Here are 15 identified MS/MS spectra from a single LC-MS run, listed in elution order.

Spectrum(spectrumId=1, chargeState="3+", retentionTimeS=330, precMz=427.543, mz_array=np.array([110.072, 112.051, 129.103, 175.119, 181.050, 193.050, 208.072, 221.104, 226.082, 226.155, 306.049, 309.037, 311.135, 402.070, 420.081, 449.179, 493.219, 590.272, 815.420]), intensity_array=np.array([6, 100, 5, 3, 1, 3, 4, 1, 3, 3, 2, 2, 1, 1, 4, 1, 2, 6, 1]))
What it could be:
1. QAEHPKPSAC[Carbamidomethyl]R | 0.90
Intensity explained: 13%
Cleavages seen: 4 of 10
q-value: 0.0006
Annotation:
- 110.072: imm(H)
- 175.119: y1
- 311.135: b3-H2O
- 449.179: b4-NH3
- 493.219: y4
- 590.272: y5
- 815.420: y7

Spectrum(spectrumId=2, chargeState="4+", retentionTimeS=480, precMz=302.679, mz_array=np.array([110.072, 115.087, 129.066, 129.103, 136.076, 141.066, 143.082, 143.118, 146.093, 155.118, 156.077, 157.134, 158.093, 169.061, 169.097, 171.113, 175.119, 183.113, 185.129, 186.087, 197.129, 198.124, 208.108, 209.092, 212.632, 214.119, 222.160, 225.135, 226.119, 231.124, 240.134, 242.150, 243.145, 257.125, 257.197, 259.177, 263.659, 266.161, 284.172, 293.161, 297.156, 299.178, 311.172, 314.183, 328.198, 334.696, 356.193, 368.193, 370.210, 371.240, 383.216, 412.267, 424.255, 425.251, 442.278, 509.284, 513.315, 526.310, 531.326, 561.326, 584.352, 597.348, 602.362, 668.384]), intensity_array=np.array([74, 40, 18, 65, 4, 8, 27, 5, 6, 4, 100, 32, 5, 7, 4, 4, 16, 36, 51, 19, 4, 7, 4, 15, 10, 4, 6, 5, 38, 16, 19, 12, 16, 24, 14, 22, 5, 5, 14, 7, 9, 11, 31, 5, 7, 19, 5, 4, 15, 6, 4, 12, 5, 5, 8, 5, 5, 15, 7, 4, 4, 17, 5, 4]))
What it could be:
1. IAGQVAAANKKH | 0.99
Intensity explained: 46%
Cleavages seen: 9 of 11
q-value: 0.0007
Annotation:
- 110.072: imm(H)
- 156.077: y1
- 157.134: a2
- 185.129: b2
- 198.124: y3-NH3²⁺
- 214.119: int(AAA)
- 242.150: b3
- 257.125: int(AGQ)
- 263.659: y4²⁺
- 266.161: y2-H2O
- 284.172: y2
- 299.178: y5²⁺
- 314.183: int(ANK)
- 334.696: y6²⁺
- 356.193: int(AGQV)
- 370.210: b4
- 371.240: int(NKK)
- 412.267: y3
- 442.278: int(ANKK)
- 509.284: y4-NH3
- 526.310: y4
- 597.348: y5
- 668.384: y6

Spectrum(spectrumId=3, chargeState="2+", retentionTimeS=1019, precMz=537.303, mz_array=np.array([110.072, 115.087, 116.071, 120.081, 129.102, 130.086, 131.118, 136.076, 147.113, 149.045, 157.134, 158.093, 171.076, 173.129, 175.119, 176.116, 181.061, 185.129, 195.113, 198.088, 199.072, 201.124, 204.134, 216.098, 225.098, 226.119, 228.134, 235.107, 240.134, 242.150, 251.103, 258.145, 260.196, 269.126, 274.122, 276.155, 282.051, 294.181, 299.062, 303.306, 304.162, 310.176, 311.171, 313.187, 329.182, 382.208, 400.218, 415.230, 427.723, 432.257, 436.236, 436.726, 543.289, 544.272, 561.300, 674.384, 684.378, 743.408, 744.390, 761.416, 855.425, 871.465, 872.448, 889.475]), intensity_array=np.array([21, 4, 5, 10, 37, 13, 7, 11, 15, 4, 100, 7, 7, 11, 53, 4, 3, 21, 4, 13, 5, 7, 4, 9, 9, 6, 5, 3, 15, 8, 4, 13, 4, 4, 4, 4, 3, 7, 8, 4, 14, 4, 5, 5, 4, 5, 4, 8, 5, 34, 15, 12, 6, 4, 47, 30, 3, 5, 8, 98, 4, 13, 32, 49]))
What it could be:
1. ALQSIEKER | 0.99
Intensity explained: 73%
Cleavages seen: 7 of 8
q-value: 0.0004
Annotation:
- 157.134: a2
- 158.093: y1-NH3
- 173.129: int(SI-CO)
- 175.119: y1
- 185.129: b2
- 198.088: int(QS-H2O)
- 201.124: int(SI)
- 216.098: int(QS)
- 240.134: int(EK-H2O)
- 242.150: int(LQ)
- 258.145: int(EK)
- 304.162: y2
- 313.187: b3
- 329.182: y5-NH3²⁺
- 382.208: b4-H2O
- 400.218: b4
- 415.230: y3-NH3
- 432.257: y3
- 436.236: y7-H2O²⁺
- 436.726: y7-NH3²⁺
- 543.289: y4-H2O
- 544.272: y4-NH3
- 561.300: y4
- 674.384: y5
- 743.408: y6-H2O
- 744.390: y6-NH3
- 761.416: y6
- 871.465: y7-H2O
- 872.448: y7-NH3
- 889.475: y7

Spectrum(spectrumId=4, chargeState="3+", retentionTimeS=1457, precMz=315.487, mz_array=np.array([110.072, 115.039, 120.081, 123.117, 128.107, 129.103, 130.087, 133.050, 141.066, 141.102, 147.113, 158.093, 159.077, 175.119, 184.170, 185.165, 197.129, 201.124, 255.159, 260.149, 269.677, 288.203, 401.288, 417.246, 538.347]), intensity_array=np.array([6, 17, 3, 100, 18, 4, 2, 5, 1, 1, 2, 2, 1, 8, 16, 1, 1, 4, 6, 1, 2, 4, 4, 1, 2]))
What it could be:
1. MC[Carbamidomethyl]DHLIR | 0.90
Intensity explained: 13%
Cleavages seen: 4 of 6
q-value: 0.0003
Annotation:
- 110.072: imm(H)
- 158.093: y1-NH3
- 175.119: y1
- 269.677: y4²⁺
- 288.203: y2
- 401.288: y3
- 538.347: y4

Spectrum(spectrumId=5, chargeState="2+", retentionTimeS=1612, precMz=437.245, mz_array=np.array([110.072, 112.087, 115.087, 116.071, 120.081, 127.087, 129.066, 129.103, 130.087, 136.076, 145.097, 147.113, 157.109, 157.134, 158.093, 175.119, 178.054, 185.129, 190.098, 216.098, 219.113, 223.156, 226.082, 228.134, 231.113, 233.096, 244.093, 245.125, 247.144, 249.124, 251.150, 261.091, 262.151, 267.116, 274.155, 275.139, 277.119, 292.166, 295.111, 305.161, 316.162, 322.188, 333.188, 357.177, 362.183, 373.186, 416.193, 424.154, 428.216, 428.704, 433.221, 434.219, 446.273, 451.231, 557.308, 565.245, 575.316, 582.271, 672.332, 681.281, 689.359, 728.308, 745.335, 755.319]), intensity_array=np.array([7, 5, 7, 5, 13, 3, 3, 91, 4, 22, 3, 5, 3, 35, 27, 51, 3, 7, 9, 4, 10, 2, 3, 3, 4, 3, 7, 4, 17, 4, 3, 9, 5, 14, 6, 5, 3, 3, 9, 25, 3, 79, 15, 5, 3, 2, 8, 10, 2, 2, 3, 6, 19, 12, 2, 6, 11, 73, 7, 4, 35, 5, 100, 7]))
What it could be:
1. ALNELASR | 0.99
Intensity explained: 27%
Cleavages seen: 6 of 7
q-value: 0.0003
Annotation:
- 112.087: imm(R-NH3)
- 157.109: y1-H2O
- 157.134: a2
- 158.093: y1-NH3
- 175.119: y1
- 185.129: b2
- 245.125: y2-NH3
- 262.151: y2
- 316.162: y3-NH3
- 333.188: y3
- 357.177: int(LNE)
- 428.216: b4
- 446.273: y4
- 557.308: y5-H2O
- 575.316: y5
- 672.332: y6-NH3
- 689.359: y6

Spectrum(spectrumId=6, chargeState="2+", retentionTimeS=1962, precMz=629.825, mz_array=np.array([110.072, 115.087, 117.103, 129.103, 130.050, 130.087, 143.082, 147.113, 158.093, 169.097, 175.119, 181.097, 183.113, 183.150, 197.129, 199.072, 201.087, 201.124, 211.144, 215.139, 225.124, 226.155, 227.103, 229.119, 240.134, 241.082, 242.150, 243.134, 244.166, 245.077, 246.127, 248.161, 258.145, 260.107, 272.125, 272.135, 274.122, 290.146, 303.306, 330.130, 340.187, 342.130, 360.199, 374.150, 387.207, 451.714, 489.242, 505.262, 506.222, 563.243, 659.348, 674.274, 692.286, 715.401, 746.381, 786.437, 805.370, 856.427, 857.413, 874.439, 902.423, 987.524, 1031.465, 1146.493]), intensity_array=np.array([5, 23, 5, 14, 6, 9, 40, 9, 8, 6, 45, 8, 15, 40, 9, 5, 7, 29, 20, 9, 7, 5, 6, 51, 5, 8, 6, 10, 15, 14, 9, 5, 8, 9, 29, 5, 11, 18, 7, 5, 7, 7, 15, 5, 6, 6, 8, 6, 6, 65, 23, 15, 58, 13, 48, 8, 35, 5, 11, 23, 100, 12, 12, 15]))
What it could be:
1. AAELQSGLEANR | 0.99
Intensity explained: 29%
Cleavages seen: 8 of 11
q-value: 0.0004
Annotation:
- 115.087: a2
- 143.082: b2
- 158.093: y1-NH3
- 175.119: y1
- 240.134: int(SGL-H2O)
- 258.145: int(SGL)
- 272.125: b3
- 272.135: y2-NH3
- 360.199: y3
- 489.242: y4
- 659.348: y6
- 746.381: y7
- 856.427: y8-H2O
- 857.413: y8-NH3
- 874.439: y8
- 987.524: y9
Looks chimeric with: IDEPLEGSEDR (2+, m/z 630.29): b2 229.119, y2 290.146, y4 506.222, y5 563.243, y6 692.286, y7 805.370, y8 902.423, y9 1031.465, y10 1146.493

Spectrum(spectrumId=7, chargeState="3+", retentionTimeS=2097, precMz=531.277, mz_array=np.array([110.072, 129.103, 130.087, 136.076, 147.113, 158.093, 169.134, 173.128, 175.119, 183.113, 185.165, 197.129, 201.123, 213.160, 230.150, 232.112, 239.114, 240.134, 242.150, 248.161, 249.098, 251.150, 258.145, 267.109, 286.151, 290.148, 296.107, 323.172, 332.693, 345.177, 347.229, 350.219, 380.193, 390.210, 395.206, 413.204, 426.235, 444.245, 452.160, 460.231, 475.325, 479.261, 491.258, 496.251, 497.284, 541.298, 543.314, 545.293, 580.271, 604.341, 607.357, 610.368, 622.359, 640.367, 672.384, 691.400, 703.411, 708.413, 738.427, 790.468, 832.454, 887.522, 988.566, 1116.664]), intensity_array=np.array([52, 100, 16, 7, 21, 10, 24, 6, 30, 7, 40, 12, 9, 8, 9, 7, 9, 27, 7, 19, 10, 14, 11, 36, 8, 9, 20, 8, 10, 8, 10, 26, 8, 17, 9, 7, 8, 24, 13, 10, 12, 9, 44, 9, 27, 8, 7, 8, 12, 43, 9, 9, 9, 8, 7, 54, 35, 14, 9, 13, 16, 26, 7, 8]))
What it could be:
1. QKAGEM[Oxidation]VEVLTSQR | 0.90
Intensity explained: 22%
Cleavages seen: 6 of 13
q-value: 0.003
Annotation:
- 158.093: y1-NH3
- 175.119: y1
- 240.134: b2-NH3
- 286.151: y2-NH3
- 390.210: y3
- 491.258: y4
- 496.251: b5-H2O
- 604.341: y5
- 703.411: y6
- 832.454: y7

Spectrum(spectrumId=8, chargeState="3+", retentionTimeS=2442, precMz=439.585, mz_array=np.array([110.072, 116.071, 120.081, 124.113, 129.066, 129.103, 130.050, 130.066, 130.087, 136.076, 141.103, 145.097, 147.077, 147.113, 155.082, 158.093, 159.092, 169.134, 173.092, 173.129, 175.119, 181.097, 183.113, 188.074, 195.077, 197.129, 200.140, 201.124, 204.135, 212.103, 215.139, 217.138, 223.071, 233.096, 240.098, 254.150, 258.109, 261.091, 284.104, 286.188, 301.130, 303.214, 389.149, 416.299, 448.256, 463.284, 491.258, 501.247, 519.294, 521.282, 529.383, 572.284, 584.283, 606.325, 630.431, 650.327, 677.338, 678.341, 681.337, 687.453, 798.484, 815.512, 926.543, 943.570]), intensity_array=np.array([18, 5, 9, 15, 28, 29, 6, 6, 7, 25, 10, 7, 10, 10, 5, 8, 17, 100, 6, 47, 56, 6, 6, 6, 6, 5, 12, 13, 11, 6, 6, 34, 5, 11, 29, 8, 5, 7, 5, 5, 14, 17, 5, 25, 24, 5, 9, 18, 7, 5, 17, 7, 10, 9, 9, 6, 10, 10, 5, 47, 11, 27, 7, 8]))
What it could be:
1. LMEQQGTLLKR | 0.99
Intensity explained: 32%
Cleavages seen: 8 of 10
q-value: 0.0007
Annotation:
- 158.093: y1-NH3
- 175.119: y1
- 200.140: y3-NH3²⁺
- 217.138: a2
- 286.188: y2-NH3
- 303.214: y2
- 389.149: int(MEQ)
- 416.299: y3
- 463.284: y8-H2O²⁺
- 529.383: y4
- 630.431: y5
- 687.453: y6
- 798.484: y7-NH3
- 815.512: y7
- 926.543: y8-NH3
- 943.570: y8

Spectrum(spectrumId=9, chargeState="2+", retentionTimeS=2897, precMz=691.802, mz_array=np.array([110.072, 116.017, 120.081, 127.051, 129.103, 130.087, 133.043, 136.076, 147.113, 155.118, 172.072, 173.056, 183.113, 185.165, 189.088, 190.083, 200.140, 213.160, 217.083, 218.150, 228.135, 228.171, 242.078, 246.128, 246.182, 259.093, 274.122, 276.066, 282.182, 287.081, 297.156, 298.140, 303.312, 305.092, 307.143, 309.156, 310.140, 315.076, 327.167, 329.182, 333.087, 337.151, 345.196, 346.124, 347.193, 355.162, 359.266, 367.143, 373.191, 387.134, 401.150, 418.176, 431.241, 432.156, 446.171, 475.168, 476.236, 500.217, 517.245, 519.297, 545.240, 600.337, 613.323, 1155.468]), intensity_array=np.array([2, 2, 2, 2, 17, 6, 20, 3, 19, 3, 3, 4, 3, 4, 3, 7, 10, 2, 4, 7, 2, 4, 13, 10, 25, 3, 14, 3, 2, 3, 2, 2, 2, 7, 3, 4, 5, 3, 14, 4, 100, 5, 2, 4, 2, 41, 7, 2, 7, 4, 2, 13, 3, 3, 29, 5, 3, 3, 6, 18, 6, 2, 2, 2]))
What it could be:
1. NISVEAMDSEC[Carbamidomethyl]K | 0.90
Intensity explained: 19%
Cleavages seen: 3 of 11
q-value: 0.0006
Annotation:
- 129.103: y1-H2O
- 130.087: y1-NH3
- 133.043: imm(C(cam))
- 147.113: y1
- 200.140: a2
- 228.135: b2
- 297.156: b3-H2O
- 298.140: b3-NH3
- 307.143: y2
- 418.176: y3-H2O
- 1155.468: y10

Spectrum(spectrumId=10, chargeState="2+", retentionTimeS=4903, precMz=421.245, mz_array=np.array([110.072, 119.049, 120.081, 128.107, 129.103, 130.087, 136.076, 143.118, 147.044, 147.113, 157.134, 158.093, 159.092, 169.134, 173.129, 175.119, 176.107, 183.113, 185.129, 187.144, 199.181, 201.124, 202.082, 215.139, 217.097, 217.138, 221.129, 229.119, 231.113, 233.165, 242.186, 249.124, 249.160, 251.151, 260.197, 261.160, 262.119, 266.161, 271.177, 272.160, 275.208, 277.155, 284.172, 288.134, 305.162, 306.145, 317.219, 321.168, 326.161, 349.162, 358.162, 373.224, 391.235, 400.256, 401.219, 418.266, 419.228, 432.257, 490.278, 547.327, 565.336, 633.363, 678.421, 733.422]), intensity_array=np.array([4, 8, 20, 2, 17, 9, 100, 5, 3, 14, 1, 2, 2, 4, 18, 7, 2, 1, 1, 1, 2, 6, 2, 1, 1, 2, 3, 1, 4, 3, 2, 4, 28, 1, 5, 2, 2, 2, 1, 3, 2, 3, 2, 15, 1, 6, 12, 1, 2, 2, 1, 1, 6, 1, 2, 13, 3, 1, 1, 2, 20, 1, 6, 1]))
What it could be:
1. YLFTGLK | 0.99
Intensity explained: 75%
Cleavages seen: 6 of 6
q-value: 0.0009
Annotation:
- 120.081: imm(F)
- 129.103: y1-H2O
- 130.087: y1-NH3
- 136.076: imm(Y)
- 147.113: y1
- 201.124: y4-NH3²⁺
- 221.129: int(FT-CO)
- 231.113: int(FT-H2O)
- 233.165: int(LF-CO)
- 242.186: y2-H2O
- 249.124: int(FT)
- 249.160: a2
- 260.197: y2
- 261.160: int(LF)
- 272.160: int(TGL)
- 277.155: b2
- 288.134: int(FTG-H2O)
- 306.145: int(FTG)
- 317.219: y3
- 400.256: y4-H2O
- 418.266: y4
- 419.228: int(LFTG)
- 547.327: y5-H2O
- 565.336: y5
- 678.421: y6

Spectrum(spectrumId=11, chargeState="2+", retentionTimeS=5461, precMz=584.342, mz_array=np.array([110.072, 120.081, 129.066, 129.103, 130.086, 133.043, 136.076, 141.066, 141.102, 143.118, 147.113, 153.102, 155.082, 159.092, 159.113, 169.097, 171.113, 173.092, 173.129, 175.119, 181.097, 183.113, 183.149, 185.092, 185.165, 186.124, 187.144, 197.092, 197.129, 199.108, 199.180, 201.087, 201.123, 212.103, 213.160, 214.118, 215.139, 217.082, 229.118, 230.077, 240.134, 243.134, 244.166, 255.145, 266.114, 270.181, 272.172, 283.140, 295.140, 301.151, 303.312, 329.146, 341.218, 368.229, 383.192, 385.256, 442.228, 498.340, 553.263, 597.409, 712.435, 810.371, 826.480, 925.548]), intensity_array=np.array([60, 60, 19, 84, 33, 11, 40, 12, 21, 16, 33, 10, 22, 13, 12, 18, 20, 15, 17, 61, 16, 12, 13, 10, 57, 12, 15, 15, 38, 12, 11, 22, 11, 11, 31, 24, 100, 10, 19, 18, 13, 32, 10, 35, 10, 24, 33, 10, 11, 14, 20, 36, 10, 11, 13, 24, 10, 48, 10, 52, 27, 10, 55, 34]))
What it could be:
1. ELVNDVILPR | 0.99
Intensity explained: 36%
Cleavages seen: 8 of 9
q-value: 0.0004
Annotation:
- 175.119: y1
- 215.139: a2
- 243.134: b2
- 255.145: y2-NH3
- 272.172: y2
- 329.146: int(VND)
- 368.229: y3-NH3
- 385.256: y3
- 442.228: int(LVND)
- 498.340: y4
- 553.263: b5-H2O
- 597.409: y5
- 712.435: y6
- 826.480: y7
- 925.548: y8

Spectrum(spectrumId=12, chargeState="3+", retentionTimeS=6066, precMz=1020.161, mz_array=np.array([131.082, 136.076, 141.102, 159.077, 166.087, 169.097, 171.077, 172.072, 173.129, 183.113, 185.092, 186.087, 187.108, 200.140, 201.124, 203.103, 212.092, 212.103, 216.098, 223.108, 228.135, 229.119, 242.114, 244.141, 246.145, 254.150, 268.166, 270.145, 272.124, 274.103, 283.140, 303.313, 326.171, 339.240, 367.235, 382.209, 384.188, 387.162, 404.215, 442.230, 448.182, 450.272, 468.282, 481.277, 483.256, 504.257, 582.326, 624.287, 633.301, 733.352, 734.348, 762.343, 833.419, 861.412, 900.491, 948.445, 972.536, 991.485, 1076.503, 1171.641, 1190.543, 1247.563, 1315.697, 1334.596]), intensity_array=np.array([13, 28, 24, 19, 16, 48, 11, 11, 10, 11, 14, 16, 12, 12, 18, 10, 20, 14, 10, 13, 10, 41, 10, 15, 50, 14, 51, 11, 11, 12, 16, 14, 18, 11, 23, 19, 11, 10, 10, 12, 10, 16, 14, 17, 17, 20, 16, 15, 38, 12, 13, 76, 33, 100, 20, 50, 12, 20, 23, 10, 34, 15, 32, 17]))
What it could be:
1. RSPYEEVSAGNGSSSLSYTNPAVVTTSANL | 0.90
Intensity explained: 73%
Cleavages seen: 13 of 29
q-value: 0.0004
Annotation:
- 131.082: int(SA-CO)
- 136.076: imm(Y)
- 141.102: int(PA-CO)
- 159.077: int(SA)
- 169.097: int(PA)
- 172.072: int(GN)
- 173.129: int(SL-CO)
- 183.113: int(SL-H2O)
- 185.092: int(SP)
- 186.087: int(AN)
- 187.108: int(VS)
- 201.124: int(SL)
- 203.103: int(TT)
- 212.103: int(NP)
- 216.098: int(TN)
- 228.135: y2-H2O
- 229.119: y2-NH3
- 244.141: b2
- 246.145: y2
- 268.166: int(PAV)
- 283.140: int(NPA)
- 367.235: int(PAVV)
- 382.209: int(NPAV)
- 384.188: int(TNPA)
- 404.215: y4
- 468.282: int(PAVVT)
- 504.257: b4
- 624.287: b12²⁺
- 633.301: b5
- 734.348: a6
- 762.343: b6
- 833.419: a7
- 861.412: b7
- 948.445: b8
- 972.536: y10
- 1076.503: b10
- 1190.543: b11
- 1247.563: b12
- 1334.596: b13

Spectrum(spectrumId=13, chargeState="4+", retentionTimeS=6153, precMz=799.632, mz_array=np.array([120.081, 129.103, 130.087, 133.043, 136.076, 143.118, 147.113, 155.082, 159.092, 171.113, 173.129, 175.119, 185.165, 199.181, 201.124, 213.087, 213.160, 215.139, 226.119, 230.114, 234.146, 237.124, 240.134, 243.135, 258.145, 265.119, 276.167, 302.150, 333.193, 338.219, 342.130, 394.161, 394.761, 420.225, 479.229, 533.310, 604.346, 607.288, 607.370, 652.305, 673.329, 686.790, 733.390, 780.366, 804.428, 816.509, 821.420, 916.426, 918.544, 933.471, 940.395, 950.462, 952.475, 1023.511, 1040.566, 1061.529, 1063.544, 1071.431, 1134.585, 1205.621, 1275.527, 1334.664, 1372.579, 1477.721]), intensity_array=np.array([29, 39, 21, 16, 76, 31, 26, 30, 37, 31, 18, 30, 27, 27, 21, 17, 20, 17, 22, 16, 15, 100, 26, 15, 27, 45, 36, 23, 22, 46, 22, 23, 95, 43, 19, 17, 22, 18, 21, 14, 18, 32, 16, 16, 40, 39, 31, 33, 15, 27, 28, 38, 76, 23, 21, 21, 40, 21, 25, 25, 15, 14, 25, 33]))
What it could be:
1. VASLLETC[Carbamidomethyl]KDQGLGDC[Carbamidomethyl]GTTQQEAEALSWK | 0.90
Intensity explained: 25%
Cleavages seen: 11 of 28
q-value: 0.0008
Annotation:
- 129.103: y1-H2O
- 130.087: y1-NH3
- 133.043: imm(C(cam))
- 143.118: a2
- 147.113: y1
- 159.092: imm(W)
- 171.113: b2
- 240.134: b3-H2O
- 258.145: b3
- 333.193: y2
- 420.225: y3
- 533.310: y4
- 604.346: y5
- 733.390: y6
- 804.428: y7
- 933.471: y8
- 1061.529: y9

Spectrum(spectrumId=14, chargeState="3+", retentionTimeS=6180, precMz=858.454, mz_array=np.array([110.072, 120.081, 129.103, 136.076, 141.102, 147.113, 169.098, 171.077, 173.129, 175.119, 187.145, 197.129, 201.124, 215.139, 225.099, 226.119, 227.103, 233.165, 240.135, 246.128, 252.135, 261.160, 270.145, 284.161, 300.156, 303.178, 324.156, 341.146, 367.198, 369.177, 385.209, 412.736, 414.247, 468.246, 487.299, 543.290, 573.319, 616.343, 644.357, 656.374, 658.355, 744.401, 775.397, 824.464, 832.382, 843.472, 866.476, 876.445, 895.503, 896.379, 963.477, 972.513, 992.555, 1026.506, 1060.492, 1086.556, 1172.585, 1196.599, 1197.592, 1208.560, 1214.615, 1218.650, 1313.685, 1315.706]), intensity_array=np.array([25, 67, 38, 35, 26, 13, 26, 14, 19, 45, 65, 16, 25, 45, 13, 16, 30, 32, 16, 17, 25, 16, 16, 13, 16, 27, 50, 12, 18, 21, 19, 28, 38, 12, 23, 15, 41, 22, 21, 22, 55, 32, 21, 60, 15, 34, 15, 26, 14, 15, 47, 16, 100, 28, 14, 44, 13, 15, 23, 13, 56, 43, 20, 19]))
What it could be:
1. LFGTSPAAEVTPSPPEPAPALEAPAR | 0.90
Intensity explained: 39%
Cleavages seen: 10 of 25
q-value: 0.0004
Annotation:
- 120.081: imm(F)
- 175.119: y1
- 233.165: a2
- 240.135: int(PAA)
- 261.160: b2
- 300.156: int(AEV)
- 324.156: int(PPE)
- 369.177: int(PAAE)
- 385.209: int(VTPS)
- 412.736: y8²⁺
- 414.247: y4
- 468.246: int(PAAEV)
- 543.290: y5
- 656.374: y6
- 658.355: y13²⁺
- 824.464: y8
- 895.503: y9
- 992.555: y10
- 1218.650: y12
- 1315.706: y13

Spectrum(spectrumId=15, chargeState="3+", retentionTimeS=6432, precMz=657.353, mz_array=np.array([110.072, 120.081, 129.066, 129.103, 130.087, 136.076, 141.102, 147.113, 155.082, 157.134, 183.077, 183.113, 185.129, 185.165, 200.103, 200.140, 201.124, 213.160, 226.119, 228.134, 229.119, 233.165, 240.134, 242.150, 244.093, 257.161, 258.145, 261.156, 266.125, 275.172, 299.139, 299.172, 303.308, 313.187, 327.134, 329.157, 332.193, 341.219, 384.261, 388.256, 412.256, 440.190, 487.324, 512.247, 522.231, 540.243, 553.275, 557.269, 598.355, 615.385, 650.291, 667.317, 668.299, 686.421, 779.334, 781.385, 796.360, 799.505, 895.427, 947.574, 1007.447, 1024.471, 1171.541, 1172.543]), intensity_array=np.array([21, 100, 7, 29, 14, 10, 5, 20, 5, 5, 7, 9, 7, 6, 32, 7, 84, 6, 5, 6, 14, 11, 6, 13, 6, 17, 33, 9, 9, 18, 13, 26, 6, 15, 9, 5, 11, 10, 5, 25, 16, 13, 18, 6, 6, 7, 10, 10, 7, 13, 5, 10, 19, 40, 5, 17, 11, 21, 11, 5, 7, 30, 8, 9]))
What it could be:
1. DLSSHQLNEFLAQVLQK | 0.99
Intensity explained: 82%
Cleavages seen: 13 of 16
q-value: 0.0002
Annotation:
- 110.072: imm(H)
- 120.081: imm(F)
- 129.103: y1-H2O
- 130.087: y1-NH3
- 147.113: y1
- 157.134: int(LA-CO)
- 185.129: int(LA)
- 185.165: int(VL-CO)
- 200.103: int(AQ)
- 200.140: int(LN-CO)
- 201.124: a2
- 213.160: int(VL)
- 228.134: int(LN)
- 229.119: b2
- 242.150: int(QL)
- 244.093: int(NE)
- 257.161: y2-H2O
- 258.145: y2-NH3
- 266.125: int(HQ)
- 275.172: y2
- 299.172: int(AQV)
- 313.187: int(LAQ)
- 341.219: int(QVL)
- 388.256: y3
- 412.256: int(LAQV)
- 440.190: int(SSHQ)
- 487.324: y4
- 512.247: a5
- 522.231: b5-H2O
- 540.243: b5
- 598.355: y5-NH3
- 615.385: y5
- 650.291: b6-H2O
- 668.299: b6
- 686.421: y6
- 781.385: b7
- 799.505: y7
- 895.427: b8
- 1007.447: b9-NH3
- 1024.471: b9
- 1171.541: b10
- 1172.543: b10 iso1

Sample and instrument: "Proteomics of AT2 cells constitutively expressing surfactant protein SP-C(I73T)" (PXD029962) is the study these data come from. The sample was taken from Mus musculus. Proteomic comparison of isolated lung alveolar type 2 cells from postnatal day 21 mice. Mice carry the surfactant protein C I73T knock-in mutation, with or without AT2-specific Emc3 deletion, and are compared with controls. The aim is to see how Emc3 loss changes the proteome altered by the mutation. Experimental condition: strain: C57BL/6J; material: isolated lung alveolar type 2 cells; genotype: wild type (WT/CreERT). Proteolysis: trypsin. MS instrument: Q Exactive HF | fragmentation: HCD.